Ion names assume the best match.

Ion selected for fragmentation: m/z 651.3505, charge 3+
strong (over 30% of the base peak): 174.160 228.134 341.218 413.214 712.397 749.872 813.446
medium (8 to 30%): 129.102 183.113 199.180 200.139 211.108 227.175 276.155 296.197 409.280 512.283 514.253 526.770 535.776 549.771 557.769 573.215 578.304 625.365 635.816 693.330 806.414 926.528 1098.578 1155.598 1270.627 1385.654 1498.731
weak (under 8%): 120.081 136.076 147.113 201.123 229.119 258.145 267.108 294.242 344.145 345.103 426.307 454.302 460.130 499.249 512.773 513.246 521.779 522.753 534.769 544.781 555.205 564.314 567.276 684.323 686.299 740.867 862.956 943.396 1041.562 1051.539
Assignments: y1 +K = 147.113; y2 +E = 276.155; y3 +H = 413.214; y4 +V = 512.283; y5 +L = 625.365; y6 +S = 712.397; y7 +T = 813.446; y8 +L = 926.528; y9 +D = 1041.562; y10 +G = 1098.578; y11 +G = 1155.598; y11 2+ = 578.304; y12 +D = 1270.627; y12 2+ = 635.816; y13 +D = 1385.654; y13 2+ = 693.330; y14 +L = 1498.731; y14 2+ = 749.872; y15 2+ +I = 806.414; y16 2+ +L = 862.956; b2 +LN = 228.134; b3 +L = 341.218; b4 +I = 454.302; y1-H2O = 129.102; y2-H2O = 258.145; y9-NH3 2+ = 512.773; y13-H2O 2+ = 684.323; y14-H2O 2+ = 740.867; b2-NH3 = 211.108; a2 = 200.139; a4 = 426.307; internal SL-H2O = 183.113; internal LI-CO = 199.180; internal SL = 201.123; internal LI = 227.175; internal LD = 229.119; internal HE = 267.108; internal LDD = 344.145; internal DDGG = 345.103
Putative peptide: LNLILDDGGDLTSLVHEK [99%]
Precursor mass error: +1.8 ppm; Intensity explained: 76%; Bonds covered: 16 of 17; From protein: Adenosylhomocysteinase (SAH1, P83783); Residues: 129-146; Taxon: Candida albicans; Observed mass: 1951.030 Da

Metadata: The sample was sourced from Candida albicans. Biofilm EVs (20 µg protein) lysed in SDS with sonication, TCA precipitated, SP3 bead cleanup, DTT/IAA, Trypsin/Lys-C digestion; nanoLC (PepMap C18) coupled to Q Exactive, data-dependent MS/MS, Mascot search against Swiss-Prot Fungi. Sample details: strain: SC5314; material: biofilm-derived extracellular vesicles; medium: RPMI 1640 with HEPES; time: 48 h biofilm growth. The protein sample was treated with trypsin for digestion. Measurements were performed with Q Exactive HF as the instrument.